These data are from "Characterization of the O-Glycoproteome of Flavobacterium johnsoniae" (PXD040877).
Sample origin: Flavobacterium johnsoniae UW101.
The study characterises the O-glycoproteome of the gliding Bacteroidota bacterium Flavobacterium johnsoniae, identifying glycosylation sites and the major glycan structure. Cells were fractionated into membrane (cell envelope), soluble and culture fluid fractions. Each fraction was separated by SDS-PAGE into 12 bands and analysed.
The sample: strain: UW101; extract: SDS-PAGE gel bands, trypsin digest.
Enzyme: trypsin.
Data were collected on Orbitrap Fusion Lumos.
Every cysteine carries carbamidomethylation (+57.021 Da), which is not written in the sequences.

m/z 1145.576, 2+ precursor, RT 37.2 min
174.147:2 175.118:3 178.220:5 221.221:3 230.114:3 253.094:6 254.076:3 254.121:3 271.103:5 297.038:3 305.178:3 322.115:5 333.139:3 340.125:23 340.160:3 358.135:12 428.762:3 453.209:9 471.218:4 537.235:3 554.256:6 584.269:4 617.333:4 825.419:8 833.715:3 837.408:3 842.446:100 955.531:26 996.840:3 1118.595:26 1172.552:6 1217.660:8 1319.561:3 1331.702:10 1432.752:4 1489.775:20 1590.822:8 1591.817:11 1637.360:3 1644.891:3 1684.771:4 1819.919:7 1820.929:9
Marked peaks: y1 +R at 175.118 | y5 at 617.333 | y7 +PQ at 842.446 | y8 +L at 955.531 | y9 +Y at 1118.595 | y10 +V at 1217.660 | y11 +N at 1331.702 | y12 +T at 1432.752 | y13 +G at 1489.775 | y14 +T at 1590.822 | y16 +TQ at 1819.919 | b2 +[+42.0106]-NN at 271.103 | b3 +S at 358.135 | b4 +I at 471.218 | b11 at 1172.552 | y7-NH3 at 825.419 | b2-H2O at 253.094 | b2-NH3 at 254.076 | b3-H2O at 340.125 | b4-H2O at 453.209 | b5-H2O at 554.256 | int TQ at 230.114 | int PQN at 340.160 | y14 M+1 at 1591.817 | y16 M+1 at 1820.929
Proposed peptide: [+42.0106]-NNSITQTGTNVYLPQNSQLR
Conf.: very likely, 85%
Lower-ranked matches: none found
Elemental formula: C96H156N30O35; Matched intensity: 84%; Protein match: Endonuclease/exonuclease/phosphatase (Fjoh_0074, A5FNW0); Protein's organism: Flavobacterium johnsoniae; Measured neutral mass: 2289.137 Da; Order not fixed by the main ion series: N1-N2, T5-Q6, P14-Q15, N16-L19